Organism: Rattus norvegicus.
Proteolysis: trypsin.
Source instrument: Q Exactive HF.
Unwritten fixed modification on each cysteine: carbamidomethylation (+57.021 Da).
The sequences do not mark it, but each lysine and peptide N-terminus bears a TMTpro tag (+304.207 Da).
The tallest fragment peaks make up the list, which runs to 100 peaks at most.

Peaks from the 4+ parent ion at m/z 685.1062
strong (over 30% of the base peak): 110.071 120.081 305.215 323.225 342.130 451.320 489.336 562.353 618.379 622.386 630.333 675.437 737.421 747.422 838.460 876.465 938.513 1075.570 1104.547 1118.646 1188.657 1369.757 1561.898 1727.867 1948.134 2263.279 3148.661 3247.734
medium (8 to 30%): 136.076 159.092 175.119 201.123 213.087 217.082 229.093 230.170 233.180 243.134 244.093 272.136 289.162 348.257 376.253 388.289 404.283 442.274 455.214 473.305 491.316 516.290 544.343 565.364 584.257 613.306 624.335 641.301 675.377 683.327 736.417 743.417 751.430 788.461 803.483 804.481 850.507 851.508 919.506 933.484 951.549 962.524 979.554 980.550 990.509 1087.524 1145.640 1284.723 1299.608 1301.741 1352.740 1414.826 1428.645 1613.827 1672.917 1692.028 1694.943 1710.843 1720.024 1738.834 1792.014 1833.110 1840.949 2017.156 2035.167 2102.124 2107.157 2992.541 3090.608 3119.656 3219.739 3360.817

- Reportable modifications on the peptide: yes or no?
  No modifications to list.

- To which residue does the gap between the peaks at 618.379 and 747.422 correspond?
  The spacing comes out at 129.043. That corresponds to glutamate (E), residue mass 129.043.

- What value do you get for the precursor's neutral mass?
  The calculation (m/z − 1.00728) × 4 returns 2736.396 Da.

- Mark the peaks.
  m/z 451.320: y1+
m/z 565.364: y2+
m/z 622.386: y3+
m/z 751.430: y4+
m/z 838.460: y5+
m/z 951.549: y6+
m/z 376.253: b1+
m/z 489.336: b2+
m/z 618.379: b3+
m/z 747.422: b4+
m/z 876.465: b5+
m/z 933.484: b6+
m/z 990.509: b7+
m/z 1104.547: b8+
m/z 1087.524: b8-NH3+
m/z 1299.608: b10-NH3+
m/z 1428.645: b11-NH3+
m/z 348.257: a1+
m/z 229.093: internal-GGN
m/z 244.093: internal-EGG
m/z 342.130: internal-PDE
m/z 455.214: internal-PDEI
m/z 584.257: internal-PDEIE
m/z 683.327: internal-PDEIEV
m/z 305.215: whole tag

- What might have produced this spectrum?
  AIEEEGGNPDEIEVISEGNK
Assignment confidence: 0.99
Runners-up: nothing close

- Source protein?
  Scaffold attachment factor B1 (Safb, O88453), residues 64 to 83.